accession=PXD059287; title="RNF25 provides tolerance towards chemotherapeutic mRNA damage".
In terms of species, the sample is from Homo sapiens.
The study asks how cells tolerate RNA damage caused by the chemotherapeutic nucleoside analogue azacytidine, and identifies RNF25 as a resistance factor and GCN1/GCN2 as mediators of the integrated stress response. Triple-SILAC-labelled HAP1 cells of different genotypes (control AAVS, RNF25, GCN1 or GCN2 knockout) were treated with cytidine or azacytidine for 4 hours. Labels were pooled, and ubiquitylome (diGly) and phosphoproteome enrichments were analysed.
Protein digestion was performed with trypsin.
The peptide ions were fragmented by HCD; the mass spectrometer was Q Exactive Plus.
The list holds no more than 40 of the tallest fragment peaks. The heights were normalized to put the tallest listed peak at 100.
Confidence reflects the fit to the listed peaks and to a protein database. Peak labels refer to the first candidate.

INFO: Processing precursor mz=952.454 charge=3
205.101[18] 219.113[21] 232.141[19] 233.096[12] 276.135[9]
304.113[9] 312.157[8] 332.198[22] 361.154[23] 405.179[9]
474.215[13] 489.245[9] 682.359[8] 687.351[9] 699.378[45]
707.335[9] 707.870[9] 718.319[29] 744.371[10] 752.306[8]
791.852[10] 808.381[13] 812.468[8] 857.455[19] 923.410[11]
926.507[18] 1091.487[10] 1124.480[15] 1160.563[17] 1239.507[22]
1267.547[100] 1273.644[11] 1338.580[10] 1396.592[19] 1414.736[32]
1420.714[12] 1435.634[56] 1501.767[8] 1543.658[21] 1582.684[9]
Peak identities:
| m/z | ion |
|---|---|
| 232.141 | y2 |
| 304.113 | internal STD |
| 312.157 | internal PVD |
| 687.351 | b5 |
| 707.335 | y7 |
| 718.319 | y14²⁺ |
| 744.371 | b6 |
| 791.852 | y15²⁺ |
| 808.381 | y8 |
| 857.455 | b7 |
| 923.410 | y9 |
| 1124.480 | y11 |
| 1160.563 | b10 |
| 1239.507 | y12 |
| 1273.644 | b11 |
| 1338.580 | y13 |
| 1420.714 | b12 |
| 1435.634 | y14 |
| 1582.684 | y15 |
Candidates, best first: {"K[+114.0429]AELMGISTDIFPVDNSDTSSSVDGR": 0.99}
Mods: a diglycine remnant of ubiquitin on K1
Calculated mass: 2854.3291 Da
Share of listed intensity explained: 41%
Backbone bonds with an ion: 13 of 25
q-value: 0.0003
Organism: Homo sapiens
Observed mass: 2854.340 Da
Probable second peptide in the scan: AFLASPEYVNLPINGNGK, charge 2, m/z 952.50; its peaks: b2 219.113, b3 332.198, y5 489.245, y7 699.378, y8 812.468, y9 926.507, y13 1414.736, y14 1501.767